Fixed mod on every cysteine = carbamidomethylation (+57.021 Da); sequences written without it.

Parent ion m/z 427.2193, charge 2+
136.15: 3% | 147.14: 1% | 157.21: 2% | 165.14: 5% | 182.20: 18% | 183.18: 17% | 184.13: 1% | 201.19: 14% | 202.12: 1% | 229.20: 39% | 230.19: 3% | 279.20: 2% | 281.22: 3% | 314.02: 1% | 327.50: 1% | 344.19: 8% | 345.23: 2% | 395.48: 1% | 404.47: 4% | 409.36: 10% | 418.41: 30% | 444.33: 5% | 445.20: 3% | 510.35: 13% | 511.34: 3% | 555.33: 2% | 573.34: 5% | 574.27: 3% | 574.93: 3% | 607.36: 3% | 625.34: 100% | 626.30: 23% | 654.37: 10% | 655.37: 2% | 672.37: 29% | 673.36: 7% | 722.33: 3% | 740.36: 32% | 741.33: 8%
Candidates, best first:
  LN(+0.98)DTKVY - 99%
Modifications: deamidation on N2
Formula: C38H60N8O14
Intensity explained: 88%
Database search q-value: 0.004
Protein match: Polymeric immunoglobulin receptor (PIGR, P01833)
Taxon: Homo sapiens
Precursor neutral mass: 852.424 Da
Residues whose order the peaks leave open: none
Fragment assignments:
136.15: 3% [imm Y] | 147.14: 1% [?] | 157.21: 2% [?] | 165.14: 5% [y1-NH3] | 182.20: 18% [y1] | 183.18: 17% [?] | 184.13: 1% [?] | 201.19: 14% [a2] | 202.12: 1% [?] | 229.20: 39% [b2] | 230.19: 3% [?] | 279.20: 2% [?] | 281.22: 3% [y2] | 314.02: 1% [?] | 327.50: 1% [?] | 344.19: 8% [b3] | 345.23: 2% [?] | 395.48: 1% [?] | 404.47: 4% [?] | 409.36: 10% [y3] | 418.41: 30% [precursor-H2O^2] | 444.33: 5% [?] | 445.20: 3% [b4] | 510.35: 13% [y4] | 511.34: 3% [y4 M+1] | 555.33: 2% [b5-H2O] | 573.34: 5% [b5] | 574.27: 3% [?] | 574.93: 3% [?] | 607.36: 3% [y5-H2O] | 625.34: 100% [y5] | 626.30: 23% [y5 M+1] | 654.37: 10% [b6-H2O] | 655.37: 2% [?] | 672.37: 29% [b6] | 673.36: 7% [b6 M+1] | 722.33: 3% [y6-H2O] | 740.36: 32% [y6] | 741.33: 8% [y6 M+1]

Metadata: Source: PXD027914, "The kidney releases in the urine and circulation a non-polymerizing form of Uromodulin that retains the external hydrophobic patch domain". The sample was taken from Homo sapiens. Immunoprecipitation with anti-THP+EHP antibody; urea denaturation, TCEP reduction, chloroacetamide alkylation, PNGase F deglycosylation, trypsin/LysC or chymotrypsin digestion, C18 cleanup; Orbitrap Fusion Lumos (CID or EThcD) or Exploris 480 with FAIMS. Experimental condition: method: Orbitrap Fusion Lumos, chymotrypsin digest, CID. Proteins were digested with chymotrypsin. Spectra were acquired by CID fragmentation. The fragment scans are low resolution (about ±0.5 m/z).